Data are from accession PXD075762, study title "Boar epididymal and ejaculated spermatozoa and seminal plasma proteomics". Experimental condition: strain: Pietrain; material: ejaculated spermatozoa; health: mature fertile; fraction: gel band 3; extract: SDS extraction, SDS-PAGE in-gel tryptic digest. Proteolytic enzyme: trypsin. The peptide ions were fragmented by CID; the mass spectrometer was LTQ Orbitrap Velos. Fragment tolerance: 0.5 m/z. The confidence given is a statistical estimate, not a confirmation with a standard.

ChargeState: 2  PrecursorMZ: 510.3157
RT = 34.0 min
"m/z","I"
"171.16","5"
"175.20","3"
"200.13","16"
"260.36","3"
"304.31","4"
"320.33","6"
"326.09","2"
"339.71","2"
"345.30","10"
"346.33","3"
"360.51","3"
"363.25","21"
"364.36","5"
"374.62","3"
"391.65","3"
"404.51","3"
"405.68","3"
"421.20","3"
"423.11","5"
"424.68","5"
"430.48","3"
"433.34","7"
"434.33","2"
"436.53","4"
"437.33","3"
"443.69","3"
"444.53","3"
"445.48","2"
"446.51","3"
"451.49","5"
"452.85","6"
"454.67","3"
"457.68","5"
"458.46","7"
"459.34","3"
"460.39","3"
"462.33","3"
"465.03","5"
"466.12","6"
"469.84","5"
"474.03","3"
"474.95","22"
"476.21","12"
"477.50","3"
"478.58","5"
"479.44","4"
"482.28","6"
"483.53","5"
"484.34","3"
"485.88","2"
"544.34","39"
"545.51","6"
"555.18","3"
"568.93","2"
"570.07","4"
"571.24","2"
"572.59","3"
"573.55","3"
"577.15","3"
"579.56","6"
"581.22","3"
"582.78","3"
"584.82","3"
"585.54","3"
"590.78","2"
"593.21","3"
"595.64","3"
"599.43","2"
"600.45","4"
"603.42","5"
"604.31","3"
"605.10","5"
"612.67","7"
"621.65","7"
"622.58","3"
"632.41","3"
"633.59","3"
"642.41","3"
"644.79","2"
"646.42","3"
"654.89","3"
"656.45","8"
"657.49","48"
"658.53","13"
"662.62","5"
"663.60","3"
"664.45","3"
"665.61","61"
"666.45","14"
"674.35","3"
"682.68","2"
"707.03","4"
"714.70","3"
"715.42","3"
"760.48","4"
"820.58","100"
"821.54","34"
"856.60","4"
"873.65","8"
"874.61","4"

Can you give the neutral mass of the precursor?
In daltons, 1018.617, from (m/z − 1.00728) × 2.

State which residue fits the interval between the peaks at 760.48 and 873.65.
Observed difference: 113.17. Matching residue: leucine or isoleucine (L/I). Residue mass: 113.08.

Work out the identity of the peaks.
200.13 [b2], 345.30 [b3-H2O], 363.25 [b3], 364.36 [b3 isotope], 474.95 [y8^2], 476.21 [b4], 544.34 [y5], 545.51 [y5 isotope], 657.49 [y6], 658.53 [y6 isotope], 760.48 [b7], 820.58 [y7], 821.54 [y7 isotope], 873.65 [b8], 874.61 [b8 isotope]

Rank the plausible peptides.
AKYLGNLIK - secure

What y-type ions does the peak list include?
y5, y6, y7 and y8.